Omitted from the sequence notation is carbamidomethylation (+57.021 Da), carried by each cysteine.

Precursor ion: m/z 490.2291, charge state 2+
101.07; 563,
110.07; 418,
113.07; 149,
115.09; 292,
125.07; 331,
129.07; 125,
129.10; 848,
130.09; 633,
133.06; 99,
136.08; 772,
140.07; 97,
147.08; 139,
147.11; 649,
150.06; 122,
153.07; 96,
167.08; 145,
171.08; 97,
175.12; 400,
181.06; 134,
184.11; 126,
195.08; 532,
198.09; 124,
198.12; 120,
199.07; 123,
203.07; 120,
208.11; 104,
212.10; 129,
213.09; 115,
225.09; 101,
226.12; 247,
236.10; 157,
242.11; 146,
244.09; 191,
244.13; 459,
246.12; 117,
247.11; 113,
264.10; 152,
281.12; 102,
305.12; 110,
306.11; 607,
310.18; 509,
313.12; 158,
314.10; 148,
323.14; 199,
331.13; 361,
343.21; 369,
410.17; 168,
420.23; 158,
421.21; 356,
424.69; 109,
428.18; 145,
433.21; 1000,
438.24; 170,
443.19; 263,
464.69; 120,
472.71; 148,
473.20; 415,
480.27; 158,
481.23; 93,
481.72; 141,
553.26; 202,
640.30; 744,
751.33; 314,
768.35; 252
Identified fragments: y1+ +K (147.11), y2+ +Y (310.18), y3+ +Q (438.24), y4+ +D (553.26), y5+ +S (640.30), y6+ +Q (768.35), y7++ +P (433.21), b2+ +NP (212.10), y1-H2O+ (129.10), y1-NH3+ (130.09), y3-H2O+ (420.23), y3-NH3+ (421.21), y6-NH3+ (751.33), y7-NH3++ (424.69), b2-NH3+ (195.08), b3-NH3+ (323.14), b4-NH3+ (410.17), a2+ (184.11), p-H2O++ (481.23), p-NH3++ (481.72), internal PQ-CO (198.12), internal SD (203.07), internal PQ (226.12), internal DQ (244.09), internal QSD-H2O (313.12), internal QSD (331.13), internal PQSD (428.18), imm Q (101.07), imm Y (136.08)
Possible sequences:
1. NPQSDQYK (99%)
Modifications: none
Chemical formula: C41H62N12O16
Theoretical neutral mass: 978.4407 Da
Error: +3.0 ppm
Bond coverage: 7 of 7
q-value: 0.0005
Protein's organism: Brugia malayi
Residues whose order the peaks leave open: none

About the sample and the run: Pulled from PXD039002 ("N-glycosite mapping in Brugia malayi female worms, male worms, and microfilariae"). Sample source (organism): Brugia malayi. Experimental condition: material: microfilariae; time: microfilariae; treatment: PNGase F deglycosylation in 18O water; extract: total tryptic peptides (no enrichment). The protein sample was treated with trypsin for digestion. Instrument: Q Exactive, HCD.